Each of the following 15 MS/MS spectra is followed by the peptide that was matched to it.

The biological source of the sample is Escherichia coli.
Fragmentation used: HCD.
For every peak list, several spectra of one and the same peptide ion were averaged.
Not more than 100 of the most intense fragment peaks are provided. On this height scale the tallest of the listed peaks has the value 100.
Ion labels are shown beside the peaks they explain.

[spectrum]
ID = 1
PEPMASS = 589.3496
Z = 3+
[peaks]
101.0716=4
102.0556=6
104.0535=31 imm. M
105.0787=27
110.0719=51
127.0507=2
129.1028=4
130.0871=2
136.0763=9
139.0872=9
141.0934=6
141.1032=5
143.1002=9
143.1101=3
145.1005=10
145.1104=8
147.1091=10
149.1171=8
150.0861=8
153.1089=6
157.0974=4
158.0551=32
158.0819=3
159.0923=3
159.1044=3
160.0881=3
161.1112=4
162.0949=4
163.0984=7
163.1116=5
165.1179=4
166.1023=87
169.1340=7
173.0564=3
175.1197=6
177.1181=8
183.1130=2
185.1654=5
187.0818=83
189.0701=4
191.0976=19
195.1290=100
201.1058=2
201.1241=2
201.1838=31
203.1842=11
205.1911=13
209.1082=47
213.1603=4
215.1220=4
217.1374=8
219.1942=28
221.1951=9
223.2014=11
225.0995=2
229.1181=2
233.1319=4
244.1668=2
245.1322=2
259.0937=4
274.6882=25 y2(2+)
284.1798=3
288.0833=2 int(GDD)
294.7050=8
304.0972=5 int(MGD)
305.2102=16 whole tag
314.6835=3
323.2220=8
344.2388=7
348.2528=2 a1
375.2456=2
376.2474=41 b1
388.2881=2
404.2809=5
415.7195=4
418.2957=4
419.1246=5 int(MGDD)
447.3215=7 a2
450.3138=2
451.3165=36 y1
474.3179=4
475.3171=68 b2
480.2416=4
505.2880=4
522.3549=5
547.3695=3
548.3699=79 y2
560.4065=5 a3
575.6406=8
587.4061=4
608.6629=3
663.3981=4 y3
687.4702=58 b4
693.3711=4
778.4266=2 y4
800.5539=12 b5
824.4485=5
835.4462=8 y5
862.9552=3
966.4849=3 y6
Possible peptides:
1. (itraq8)-AVIVIMGDDPK(itraq8) [99%]
Chemical formula: C65[13C]14H136N18[15N]2O22S

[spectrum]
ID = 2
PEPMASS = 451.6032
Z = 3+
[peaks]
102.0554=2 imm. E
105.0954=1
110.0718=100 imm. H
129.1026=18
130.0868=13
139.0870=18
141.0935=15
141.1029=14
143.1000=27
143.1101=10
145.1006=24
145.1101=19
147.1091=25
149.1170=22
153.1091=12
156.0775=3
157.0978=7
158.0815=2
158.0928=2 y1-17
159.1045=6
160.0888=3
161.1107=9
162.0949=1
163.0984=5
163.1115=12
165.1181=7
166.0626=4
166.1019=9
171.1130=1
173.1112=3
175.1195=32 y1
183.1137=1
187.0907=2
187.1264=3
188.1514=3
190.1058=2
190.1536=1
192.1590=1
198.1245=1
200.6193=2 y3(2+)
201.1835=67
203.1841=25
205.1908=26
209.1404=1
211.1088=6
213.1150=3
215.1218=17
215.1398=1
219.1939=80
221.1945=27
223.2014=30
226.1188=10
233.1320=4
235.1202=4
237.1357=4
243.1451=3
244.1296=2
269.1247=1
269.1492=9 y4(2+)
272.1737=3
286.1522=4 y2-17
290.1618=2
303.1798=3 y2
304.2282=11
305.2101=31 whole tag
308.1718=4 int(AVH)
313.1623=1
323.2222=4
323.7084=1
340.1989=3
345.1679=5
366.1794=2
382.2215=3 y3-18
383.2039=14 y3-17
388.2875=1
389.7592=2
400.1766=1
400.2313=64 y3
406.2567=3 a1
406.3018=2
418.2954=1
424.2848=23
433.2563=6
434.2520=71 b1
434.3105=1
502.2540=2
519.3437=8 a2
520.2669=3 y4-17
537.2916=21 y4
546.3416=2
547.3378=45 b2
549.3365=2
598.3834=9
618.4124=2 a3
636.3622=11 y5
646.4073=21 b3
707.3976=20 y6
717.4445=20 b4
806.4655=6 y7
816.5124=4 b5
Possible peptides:
1. (itraq8)-EIVAVHPQR [99%]
Chemical formula: C53[13C]7H101N18[15N]O16

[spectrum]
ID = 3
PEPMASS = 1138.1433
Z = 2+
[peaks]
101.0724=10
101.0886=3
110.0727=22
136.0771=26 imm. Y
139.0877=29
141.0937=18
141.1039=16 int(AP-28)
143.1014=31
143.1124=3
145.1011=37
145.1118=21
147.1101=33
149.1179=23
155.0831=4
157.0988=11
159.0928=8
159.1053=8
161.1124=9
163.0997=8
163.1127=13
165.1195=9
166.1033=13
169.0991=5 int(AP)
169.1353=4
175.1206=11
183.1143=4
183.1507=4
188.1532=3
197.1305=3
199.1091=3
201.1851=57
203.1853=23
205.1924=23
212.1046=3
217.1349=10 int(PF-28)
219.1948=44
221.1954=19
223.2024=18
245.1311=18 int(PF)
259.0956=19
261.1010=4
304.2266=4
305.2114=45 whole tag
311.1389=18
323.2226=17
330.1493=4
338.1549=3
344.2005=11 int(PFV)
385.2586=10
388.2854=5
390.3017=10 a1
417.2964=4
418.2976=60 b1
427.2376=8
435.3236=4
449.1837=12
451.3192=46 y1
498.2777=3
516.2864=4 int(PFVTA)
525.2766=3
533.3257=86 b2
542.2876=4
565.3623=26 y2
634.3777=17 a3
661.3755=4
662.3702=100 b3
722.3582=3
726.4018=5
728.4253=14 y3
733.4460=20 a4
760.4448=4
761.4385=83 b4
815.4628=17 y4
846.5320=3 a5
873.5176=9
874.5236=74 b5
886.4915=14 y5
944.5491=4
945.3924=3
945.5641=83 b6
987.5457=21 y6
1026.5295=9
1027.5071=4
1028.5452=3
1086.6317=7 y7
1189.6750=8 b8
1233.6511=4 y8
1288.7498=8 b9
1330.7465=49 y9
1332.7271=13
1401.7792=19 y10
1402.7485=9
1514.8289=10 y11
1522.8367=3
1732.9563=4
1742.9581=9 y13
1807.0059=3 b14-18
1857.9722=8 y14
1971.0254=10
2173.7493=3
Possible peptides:
1. (itraq8)-IDEVLAPFVTASYNK(itraq8) [99%]
Chemical formula: C91[13C]14H167N23[15N]2O30

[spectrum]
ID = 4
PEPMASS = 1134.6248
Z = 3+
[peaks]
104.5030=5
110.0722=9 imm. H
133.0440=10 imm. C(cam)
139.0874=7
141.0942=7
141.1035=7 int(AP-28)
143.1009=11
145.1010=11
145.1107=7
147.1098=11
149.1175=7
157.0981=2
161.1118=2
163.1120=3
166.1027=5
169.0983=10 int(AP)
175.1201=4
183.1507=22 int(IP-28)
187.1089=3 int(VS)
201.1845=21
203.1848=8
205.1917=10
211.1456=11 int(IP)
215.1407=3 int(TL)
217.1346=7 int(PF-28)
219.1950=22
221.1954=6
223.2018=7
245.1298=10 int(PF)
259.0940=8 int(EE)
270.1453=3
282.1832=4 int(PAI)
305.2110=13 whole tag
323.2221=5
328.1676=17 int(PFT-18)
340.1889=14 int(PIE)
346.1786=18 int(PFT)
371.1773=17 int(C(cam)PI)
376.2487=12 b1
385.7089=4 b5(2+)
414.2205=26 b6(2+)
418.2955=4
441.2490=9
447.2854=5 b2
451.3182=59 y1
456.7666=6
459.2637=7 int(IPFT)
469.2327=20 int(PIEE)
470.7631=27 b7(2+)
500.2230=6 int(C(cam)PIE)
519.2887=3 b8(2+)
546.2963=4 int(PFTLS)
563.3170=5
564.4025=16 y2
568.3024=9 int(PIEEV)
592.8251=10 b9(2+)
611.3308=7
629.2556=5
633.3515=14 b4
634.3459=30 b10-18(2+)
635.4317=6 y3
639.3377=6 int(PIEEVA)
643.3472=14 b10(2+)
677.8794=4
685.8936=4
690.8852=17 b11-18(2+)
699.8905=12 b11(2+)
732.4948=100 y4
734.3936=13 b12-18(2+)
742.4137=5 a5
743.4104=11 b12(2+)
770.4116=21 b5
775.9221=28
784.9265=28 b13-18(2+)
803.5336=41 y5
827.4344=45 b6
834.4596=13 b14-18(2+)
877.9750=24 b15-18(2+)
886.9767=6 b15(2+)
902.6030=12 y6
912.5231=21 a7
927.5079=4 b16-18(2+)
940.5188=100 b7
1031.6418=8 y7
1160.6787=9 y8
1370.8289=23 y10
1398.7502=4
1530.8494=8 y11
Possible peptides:
1. (itraq8)-AADAHGIPFTLSTVSVC(cam)PIEEVAPAIK(itraq8) [99%]
Chemical formula: C139[13C]14H249N37[15N]2O45S

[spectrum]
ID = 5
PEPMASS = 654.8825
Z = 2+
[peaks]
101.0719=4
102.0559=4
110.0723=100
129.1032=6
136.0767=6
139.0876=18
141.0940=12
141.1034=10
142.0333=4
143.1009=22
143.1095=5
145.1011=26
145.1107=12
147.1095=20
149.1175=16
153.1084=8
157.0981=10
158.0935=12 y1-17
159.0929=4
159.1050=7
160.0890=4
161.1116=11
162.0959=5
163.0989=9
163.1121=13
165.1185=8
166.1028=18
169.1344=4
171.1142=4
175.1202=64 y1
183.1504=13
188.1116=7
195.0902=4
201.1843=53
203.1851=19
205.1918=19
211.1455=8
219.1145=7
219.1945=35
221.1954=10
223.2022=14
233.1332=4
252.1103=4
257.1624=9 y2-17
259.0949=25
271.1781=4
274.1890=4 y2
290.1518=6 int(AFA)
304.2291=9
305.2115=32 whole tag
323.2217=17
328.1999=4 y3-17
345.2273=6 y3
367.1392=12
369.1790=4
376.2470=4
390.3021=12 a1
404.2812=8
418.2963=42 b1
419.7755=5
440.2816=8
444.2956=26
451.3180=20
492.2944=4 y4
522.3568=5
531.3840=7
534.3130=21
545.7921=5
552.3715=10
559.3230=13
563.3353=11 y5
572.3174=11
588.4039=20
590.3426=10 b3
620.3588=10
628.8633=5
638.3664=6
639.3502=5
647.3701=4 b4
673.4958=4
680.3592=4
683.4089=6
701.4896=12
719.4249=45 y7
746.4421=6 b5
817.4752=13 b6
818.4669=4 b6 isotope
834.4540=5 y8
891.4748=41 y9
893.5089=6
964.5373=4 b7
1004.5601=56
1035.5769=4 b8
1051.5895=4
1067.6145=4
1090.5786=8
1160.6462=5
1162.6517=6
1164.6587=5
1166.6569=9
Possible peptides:
1. (itraq8)-IGDGVAFAVR [99%]
Chemical formula: C52[13C]7H97N16[15N]O16

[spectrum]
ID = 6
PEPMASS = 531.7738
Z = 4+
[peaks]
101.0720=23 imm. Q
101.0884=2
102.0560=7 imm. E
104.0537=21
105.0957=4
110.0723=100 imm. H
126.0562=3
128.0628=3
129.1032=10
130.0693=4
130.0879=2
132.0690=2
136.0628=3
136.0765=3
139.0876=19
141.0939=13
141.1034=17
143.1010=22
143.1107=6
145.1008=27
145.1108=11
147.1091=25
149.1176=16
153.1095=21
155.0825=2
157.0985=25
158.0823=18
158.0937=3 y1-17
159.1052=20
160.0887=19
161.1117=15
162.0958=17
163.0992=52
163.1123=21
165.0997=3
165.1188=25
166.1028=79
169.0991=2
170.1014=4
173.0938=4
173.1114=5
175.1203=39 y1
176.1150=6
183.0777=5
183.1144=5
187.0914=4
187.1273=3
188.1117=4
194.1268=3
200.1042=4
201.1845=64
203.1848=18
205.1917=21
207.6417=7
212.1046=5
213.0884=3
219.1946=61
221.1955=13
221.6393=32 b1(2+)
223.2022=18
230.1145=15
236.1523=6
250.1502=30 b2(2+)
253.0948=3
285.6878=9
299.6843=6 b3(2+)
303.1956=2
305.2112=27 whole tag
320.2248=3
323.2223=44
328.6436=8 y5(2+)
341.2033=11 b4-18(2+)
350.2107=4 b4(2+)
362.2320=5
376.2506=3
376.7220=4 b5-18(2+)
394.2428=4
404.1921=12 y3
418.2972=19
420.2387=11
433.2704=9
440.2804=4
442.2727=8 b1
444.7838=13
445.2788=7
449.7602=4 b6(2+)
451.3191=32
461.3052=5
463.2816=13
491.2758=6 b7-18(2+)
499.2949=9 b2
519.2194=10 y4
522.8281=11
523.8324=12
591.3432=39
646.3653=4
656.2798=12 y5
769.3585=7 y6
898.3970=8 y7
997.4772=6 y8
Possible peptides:
1. (itraq8)-HGVTAQTQVELHDNDR [99%]
Chemical formula: C81[13C]7H142N29[15N]O31

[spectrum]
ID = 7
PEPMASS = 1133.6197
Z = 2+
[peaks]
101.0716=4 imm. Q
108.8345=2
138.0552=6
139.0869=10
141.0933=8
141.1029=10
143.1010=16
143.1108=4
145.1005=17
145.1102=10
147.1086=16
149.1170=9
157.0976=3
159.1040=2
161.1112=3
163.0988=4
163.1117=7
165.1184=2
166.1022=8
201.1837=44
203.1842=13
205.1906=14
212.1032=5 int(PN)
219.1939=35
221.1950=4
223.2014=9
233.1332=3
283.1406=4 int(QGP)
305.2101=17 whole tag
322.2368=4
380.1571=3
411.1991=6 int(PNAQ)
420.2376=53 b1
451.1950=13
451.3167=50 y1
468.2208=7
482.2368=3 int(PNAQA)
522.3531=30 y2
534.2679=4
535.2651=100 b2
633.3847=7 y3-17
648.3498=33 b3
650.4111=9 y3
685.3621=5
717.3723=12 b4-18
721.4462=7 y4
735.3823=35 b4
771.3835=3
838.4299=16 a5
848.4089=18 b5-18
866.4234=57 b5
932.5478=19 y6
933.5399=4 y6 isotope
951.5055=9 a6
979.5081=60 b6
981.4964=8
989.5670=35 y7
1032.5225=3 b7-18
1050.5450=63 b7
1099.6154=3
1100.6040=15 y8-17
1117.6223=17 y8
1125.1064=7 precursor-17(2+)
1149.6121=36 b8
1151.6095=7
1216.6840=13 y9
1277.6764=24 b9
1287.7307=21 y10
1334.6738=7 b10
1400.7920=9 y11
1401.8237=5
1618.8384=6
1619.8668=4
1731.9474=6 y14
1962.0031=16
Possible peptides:
1. (itraq8)-DDLSMIAVQGPNAQAK(itraq8) [99%]
Chemical formula: C83[13C]14H164N26[15N]2O31S

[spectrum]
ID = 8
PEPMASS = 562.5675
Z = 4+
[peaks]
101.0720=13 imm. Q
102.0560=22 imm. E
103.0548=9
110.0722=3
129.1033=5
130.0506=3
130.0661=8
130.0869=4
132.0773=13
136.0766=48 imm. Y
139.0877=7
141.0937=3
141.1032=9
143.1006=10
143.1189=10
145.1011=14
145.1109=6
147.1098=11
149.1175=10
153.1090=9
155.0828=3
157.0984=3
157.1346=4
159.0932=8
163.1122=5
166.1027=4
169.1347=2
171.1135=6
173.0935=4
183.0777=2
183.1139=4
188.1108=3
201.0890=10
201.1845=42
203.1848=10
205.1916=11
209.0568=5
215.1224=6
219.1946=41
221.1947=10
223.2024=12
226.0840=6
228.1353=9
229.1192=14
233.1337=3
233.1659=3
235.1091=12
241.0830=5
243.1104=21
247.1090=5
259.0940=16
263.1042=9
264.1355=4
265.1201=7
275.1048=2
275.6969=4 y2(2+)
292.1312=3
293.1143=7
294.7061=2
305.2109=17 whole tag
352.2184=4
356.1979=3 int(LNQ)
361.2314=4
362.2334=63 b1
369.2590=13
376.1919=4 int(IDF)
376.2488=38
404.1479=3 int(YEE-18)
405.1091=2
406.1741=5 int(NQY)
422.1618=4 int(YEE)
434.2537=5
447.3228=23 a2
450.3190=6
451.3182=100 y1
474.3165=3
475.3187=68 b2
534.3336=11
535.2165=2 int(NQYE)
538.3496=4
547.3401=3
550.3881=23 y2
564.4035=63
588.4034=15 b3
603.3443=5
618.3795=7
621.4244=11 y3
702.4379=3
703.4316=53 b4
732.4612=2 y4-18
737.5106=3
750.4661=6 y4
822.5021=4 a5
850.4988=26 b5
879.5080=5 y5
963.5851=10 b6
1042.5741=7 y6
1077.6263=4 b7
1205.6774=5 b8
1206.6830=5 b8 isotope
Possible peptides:
1. (itraq8)-GIIDFLNQYEEAVK(itraq8) [99%]
Chemical formula: C89[13C]14H163N23[15N]2O30

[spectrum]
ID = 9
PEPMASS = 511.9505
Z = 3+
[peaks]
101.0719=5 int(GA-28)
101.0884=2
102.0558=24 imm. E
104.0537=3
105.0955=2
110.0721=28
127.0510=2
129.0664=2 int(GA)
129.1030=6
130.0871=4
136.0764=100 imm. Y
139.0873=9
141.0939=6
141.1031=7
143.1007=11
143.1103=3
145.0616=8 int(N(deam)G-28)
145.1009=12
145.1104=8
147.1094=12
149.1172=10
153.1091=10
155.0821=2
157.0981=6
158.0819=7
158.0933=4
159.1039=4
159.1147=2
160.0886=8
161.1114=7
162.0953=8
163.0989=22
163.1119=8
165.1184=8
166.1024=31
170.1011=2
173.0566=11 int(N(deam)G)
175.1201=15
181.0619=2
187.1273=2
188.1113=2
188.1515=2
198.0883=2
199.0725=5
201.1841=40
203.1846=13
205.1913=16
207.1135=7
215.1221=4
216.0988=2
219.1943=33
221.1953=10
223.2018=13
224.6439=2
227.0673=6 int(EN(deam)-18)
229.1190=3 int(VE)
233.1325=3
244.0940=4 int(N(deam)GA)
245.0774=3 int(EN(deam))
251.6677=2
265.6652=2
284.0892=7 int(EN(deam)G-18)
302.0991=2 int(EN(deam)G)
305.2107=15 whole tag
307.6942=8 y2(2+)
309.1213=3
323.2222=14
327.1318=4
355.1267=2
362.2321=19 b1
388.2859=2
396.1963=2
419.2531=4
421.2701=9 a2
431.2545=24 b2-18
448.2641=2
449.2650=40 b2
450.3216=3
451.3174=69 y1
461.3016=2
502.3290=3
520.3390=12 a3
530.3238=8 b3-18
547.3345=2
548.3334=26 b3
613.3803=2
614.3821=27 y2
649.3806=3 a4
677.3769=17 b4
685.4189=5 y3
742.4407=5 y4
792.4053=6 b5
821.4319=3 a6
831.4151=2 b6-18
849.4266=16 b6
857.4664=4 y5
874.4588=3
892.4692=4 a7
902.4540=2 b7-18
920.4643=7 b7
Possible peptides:
1. (itraq8)-GSVEN(deam)GAYK(itraq8) [99%]
Chemical formula: C53[13C]14H108N16[15N]2O22

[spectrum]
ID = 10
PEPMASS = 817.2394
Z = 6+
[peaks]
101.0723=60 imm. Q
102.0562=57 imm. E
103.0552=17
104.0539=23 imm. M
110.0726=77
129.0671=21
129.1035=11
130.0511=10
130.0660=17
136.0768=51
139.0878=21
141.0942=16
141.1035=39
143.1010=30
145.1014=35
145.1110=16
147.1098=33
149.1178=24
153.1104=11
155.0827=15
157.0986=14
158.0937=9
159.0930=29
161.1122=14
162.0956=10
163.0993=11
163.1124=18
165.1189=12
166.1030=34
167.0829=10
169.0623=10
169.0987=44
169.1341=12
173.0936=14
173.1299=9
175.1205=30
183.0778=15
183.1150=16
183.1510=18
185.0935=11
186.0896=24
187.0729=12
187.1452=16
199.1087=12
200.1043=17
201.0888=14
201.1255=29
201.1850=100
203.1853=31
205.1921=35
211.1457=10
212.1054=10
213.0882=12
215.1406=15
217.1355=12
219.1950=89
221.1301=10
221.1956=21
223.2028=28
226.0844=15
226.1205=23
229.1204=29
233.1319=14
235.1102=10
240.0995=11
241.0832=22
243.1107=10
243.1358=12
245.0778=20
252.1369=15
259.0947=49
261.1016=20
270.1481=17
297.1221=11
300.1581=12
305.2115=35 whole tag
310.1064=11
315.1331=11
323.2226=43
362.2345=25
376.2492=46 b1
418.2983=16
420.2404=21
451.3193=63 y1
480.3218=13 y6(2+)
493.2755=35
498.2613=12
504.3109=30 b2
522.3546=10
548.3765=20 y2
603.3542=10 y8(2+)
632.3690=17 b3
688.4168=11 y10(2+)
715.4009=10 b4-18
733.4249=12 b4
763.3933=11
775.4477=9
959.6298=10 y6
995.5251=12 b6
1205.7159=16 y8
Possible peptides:
1. (itraq8)-AQQTFDENQAQNFAPATLDEAQEEEGQVEAVMDAALRPK(itraq8) [90%]
Chemical formula: C195[13C]14H329N57[15N]2O74S

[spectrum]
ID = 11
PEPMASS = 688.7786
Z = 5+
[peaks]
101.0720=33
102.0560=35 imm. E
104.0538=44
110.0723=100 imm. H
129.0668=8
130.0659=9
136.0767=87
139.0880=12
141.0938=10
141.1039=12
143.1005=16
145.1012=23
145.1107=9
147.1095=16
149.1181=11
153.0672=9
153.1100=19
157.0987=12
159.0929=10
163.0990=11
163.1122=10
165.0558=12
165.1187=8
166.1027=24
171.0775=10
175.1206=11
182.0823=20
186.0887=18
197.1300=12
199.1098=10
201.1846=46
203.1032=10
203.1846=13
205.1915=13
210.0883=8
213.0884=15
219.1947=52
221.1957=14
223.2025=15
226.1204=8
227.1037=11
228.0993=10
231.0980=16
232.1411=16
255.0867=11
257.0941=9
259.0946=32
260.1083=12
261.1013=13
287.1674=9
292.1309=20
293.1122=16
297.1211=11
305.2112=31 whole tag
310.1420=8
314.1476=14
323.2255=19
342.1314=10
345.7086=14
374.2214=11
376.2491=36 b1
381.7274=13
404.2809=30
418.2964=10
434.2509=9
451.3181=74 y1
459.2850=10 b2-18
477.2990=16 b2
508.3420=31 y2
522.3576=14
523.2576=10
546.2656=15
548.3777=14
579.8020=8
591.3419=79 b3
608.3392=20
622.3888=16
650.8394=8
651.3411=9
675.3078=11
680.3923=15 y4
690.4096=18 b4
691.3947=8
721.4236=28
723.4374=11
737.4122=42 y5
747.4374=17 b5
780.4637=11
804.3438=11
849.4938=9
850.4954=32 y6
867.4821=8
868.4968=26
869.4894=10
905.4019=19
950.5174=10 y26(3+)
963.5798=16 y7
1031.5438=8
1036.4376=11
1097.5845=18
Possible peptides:
1. (itraq8)-ATNVGSTEAALN(deam)GLHVDGTLHLLLGGDGK(itraq8) [90%]
Chemical formula: C135[13C]14H247N41[15N]2O49

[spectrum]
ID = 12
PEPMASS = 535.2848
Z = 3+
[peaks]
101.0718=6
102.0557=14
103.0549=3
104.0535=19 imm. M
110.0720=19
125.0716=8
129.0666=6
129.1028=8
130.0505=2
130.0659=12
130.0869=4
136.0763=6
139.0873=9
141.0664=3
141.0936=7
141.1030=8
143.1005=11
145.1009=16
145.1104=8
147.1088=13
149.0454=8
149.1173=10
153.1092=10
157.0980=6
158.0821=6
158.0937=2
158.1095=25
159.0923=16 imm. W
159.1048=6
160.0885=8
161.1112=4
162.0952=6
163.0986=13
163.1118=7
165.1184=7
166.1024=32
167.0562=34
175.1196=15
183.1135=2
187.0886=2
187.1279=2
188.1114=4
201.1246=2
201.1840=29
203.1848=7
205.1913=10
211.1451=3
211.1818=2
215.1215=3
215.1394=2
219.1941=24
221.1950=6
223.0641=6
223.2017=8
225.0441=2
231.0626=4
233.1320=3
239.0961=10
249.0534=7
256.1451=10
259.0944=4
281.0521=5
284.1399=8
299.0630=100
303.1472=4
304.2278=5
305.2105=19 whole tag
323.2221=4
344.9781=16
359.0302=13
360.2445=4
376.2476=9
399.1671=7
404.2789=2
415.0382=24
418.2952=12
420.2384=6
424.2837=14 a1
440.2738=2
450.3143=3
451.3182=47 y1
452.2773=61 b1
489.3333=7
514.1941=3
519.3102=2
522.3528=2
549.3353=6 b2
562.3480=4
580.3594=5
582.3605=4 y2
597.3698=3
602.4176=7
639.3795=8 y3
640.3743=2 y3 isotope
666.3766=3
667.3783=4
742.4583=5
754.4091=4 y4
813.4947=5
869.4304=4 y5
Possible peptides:
1. (itraq8)-FPWDDGMK(itraq8) [99%]
Chemical formula: C60[13C]14H110N16[15N]2O19S

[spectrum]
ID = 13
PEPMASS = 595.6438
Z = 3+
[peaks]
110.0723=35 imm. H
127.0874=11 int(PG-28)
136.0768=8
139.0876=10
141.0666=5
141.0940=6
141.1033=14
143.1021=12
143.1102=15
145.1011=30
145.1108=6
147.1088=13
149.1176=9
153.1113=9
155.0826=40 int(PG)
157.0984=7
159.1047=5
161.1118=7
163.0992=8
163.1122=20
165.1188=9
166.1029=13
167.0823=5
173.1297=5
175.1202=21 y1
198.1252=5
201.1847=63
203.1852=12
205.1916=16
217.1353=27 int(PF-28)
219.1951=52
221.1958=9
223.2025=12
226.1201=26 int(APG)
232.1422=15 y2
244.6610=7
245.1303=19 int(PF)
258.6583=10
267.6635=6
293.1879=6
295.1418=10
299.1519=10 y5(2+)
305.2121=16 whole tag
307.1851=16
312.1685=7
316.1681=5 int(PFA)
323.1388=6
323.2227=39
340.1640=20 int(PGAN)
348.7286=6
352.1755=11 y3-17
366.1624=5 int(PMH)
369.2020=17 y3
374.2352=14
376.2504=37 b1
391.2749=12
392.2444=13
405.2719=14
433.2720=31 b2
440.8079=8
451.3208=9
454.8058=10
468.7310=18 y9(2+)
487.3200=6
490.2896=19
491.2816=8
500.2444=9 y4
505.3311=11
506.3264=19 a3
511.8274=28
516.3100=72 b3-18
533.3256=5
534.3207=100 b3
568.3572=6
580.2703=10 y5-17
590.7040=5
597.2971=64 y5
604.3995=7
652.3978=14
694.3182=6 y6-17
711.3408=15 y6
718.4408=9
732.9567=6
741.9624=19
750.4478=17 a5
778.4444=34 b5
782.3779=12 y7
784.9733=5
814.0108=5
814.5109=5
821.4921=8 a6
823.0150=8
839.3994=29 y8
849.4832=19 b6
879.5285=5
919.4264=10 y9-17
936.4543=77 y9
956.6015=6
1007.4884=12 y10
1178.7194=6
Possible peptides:
1. (itraq8)-AGTPFAPGANPMHGR [99%]
Chemical formula: C71[13C]7H121N24[15N]O21S

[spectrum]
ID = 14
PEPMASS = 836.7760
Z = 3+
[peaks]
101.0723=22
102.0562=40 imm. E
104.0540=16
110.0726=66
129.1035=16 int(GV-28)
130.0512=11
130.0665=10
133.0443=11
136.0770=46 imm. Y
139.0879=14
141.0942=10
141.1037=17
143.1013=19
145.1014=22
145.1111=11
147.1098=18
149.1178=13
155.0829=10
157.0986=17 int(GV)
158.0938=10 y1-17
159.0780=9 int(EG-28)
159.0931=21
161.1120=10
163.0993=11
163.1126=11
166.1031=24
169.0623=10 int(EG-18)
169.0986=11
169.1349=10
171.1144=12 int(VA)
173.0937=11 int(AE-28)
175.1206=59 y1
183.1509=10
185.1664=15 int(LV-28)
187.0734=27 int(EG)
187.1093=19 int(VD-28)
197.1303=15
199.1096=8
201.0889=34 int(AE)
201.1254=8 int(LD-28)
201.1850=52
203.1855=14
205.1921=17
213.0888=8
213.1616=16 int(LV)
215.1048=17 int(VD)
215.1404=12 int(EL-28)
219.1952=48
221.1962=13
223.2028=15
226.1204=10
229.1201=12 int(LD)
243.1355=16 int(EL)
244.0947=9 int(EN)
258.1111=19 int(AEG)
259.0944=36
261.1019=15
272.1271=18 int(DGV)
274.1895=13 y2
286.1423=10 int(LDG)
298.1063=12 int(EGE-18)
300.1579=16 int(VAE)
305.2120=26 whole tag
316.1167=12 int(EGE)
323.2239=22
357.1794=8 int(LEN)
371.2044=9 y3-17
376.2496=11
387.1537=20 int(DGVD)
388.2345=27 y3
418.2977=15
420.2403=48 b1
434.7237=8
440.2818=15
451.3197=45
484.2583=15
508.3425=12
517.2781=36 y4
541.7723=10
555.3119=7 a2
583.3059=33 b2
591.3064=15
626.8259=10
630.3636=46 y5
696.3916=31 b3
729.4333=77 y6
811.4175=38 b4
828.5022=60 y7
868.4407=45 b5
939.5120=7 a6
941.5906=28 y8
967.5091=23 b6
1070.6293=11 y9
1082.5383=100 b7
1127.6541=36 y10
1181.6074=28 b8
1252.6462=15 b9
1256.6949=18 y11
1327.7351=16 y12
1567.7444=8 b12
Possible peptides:
1. (itraq8)-DYLDGVDVAEGELVVLENVR [99%]
Chemical formula: C103[13C]7H178N27[15N]O38

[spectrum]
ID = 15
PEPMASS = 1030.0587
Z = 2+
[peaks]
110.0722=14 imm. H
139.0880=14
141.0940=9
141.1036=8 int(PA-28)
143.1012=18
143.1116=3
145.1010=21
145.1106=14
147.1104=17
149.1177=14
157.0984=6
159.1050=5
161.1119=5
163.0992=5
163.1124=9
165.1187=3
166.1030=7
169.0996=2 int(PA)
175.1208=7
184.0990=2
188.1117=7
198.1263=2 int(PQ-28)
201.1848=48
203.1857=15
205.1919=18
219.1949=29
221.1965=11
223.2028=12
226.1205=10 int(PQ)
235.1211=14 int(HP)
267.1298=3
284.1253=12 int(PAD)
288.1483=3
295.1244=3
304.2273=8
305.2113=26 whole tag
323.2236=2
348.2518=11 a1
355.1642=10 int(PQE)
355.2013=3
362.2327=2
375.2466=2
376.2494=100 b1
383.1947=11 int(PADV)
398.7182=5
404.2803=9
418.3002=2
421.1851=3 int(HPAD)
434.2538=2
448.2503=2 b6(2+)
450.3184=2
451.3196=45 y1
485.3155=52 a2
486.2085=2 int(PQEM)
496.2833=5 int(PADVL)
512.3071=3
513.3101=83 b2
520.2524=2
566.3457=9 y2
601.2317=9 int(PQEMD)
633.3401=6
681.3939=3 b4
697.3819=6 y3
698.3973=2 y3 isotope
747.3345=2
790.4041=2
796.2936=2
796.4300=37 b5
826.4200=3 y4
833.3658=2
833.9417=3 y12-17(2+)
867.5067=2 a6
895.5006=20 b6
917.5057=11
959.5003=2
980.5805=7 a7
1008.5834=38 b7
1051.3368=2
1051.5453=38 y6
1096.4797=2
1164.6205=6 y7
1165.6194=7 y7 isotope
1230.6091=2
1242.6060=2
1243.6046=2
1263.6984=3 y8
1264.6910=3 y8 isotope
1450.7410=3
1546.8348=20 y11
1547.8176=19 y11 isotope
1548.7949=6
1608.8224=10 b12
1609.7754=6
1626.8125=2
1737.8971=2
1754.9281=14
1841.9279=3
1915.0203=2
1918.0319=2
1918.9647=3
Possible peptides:
1. (itraq8)-AHPADVLPQEMDK(itraq8) [99%]
Chemical formula: C76[13C]14H147N23[15N]2O27S